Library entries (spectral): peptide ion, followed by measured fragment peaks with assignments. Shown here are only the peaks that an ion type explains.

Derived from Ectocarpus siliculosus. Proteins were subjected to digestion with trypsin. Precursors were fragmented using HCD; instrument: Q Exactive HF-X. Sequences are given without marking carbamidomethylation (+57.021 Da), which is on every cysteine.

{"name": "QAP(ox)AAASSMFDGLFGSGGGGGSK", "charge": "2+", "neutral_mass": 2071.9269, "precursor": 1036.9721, "productMz": [147.113, 157.097, 172.108, 182.092, 183.077, 185.092, 200.103, 256.129, 291.166, 296.124, 313.150, 327.166, 348.190, 366.178, 367.161, 384.187, 405.210, 414.198, 437.213, 438.198, 455.224, 462.230, 501.228, 508.250, 509.236, 519.252, 526.263, 595.278, 596.264, 606.285, 663.305, 810.373, 923.455, 928.419, 937.424, 980.478, 1027.966, 1075.451, 1095.505, 1242.574, 1373.619, 1460.649, 1529.665, 1547.681, 1618.716, 1689.752, 1760.782, 1873.842], "ab": [7.90, 18.62, 30.91, 22.85, 6.84, 33.18, 25.93, 66.11, 6.74, 30.98, 11.15, 45.70, 10.24, 14.16, 61.96, 13.66, 15.58, 19.04, 14.59, 73.19, 21.30, 17.29, 8.66, 9.36, 41.21, 42.11, 16.91, 7.32, 11.25, 26.44, 98.78, 96.09, 16.87, 12.98, 50.98, 100.00, 74.41, 11.01, 60.35, 79.79, 40.97, 59.67, 10.19, 87.16, 54.74, 25.29, 8.37, 41.92], "ion": ["y1+", "int. AP(ox)-CO", "a2+", "b2-H2O+", "b2-NH3+", "int. AP(ox)", "b2+", "int. AP(ox)A", "y3+", "b3-NH3+", "b3+", "int. AP(ox)AA", "y4+", "b4-H2O+", "b4-NH3+", "b4+", "y5+", "int. P(ox)AAAS", "b5-H2O+", "b5-NH3+", "b5+", "y6+", "int. P(ox)AAASS", "b6-H2O+", "b6-NH3+", "y7+", "b6+", "b7-H2O+", "b7-NH3+", "y8+", "y9+", "y10+", "y11+", "y21-H2O++", "y21++", "y12+", "precursor-H2O++", "b11-H2O+", "y13+", "y14+", "y15+", "y16+", "y17-H2O+", "y17+", "y18+", "y19+", "y20+", "y21+"]}
ID confidence: 99%

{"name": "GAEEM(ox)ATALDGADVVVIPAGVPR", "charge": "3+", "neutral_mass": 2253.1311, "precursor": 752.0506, "productMz": [175.119, 197.128, 199.145, 226.118, 228.135, 244.092, 255.145, 272.170, 298.679, 310.212, 325.187, 359.118, 428.264, 499.304, 596.351, 605.219, 706.267, 709.436, 759.297, 777.301, 808.504, 872.388, 890.384, 1005.416, 1248.503, 1347.568], "ab": [10.89, 5.06, 4.51, 5.28, 4.53, 5.31, 5.94, 5.76, 17.86, 4.16, 11.90, 8.00, 5.66, 6.12, 100.00, 4.62, 6.23, 26.83, 6.19, 6.62, 43.26, 5.01, 6.48, 4.06, 19.52, 5.30], "ion": ["y1+", "int. VP", "int. VV", "int. PAG", "int. AGV", "int. DGA", "y2-NH3+", "y2+", "y6++", "int. VIP", "int. PAGV", "int. DGAD", "y4+", "y5+", "y6+", "b6+", "b7+", "y7+", "b8-H2O+", "b8+", "y8+", "b9-H2O+", "b9+", "b10+", "b13+", "b14+"]}
ID confidence: 99%